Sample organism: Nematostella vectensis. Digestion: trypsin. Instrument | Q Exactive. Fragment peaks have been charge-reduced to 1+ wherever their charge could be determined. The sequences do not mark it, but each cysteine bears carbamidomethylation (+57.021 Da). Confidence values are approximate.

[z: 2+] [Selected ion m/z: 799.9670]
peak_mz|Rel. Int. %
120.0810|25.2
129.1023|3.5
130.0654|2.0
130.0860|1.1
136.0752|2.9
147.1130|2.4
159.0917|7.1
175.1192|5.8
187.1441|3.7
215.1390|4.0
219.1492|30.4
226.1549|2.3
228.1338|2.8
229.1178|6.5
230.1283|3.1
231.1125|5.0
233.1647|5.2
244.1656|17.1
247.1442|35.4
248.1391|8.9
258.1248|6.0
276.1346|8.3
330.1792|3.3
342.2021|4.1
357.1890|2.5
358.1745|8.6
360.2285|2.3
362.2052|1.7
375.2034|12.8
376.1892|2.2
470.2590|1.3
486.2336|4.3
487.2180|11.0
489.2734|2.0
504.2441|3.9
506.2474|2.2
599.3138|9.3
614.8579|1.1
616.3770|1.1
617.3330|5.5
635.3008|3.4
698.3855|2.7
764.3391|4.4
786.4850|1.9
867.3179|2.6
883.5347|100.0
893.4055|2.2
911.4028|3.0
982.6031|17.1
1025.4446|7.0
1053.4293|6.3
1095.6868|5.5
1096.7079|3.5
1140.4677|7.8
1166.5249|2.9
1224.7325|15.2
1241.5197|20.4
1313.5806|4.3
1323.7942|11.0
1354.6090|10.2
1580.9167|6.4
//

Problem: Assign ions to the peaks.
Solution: 175.1192 y1; 616.3770 y5; 786.4850 y7; 883.5347 y8; 982.6031 y9; 1095.6868 y10; 1224.7325 y11; 1323.7942 y12; 276.1346 b2; 375.2034 b3; 504.2441 b4; 617.3330 b5; 258.1248 b2-H2O; 357.1890 b3-H2O; 358.1745 b3-NH3; 486.2336 b4-H2O; 487.2180 b4-NH3; 599.3138 b5-H2O; 698.3855 b6-H2O; 248.1391 a2; 219.1492 internal FV-CO; 229.1178 internal VE; 247.1442 internal FV; 342.2021 internal VEL; 376.1892 internal FVE; 489.2734 internal FVEL; 120.0810 F immonium

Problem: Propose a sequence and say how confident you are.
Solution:
  QFVELVPGIIQTVR | 99%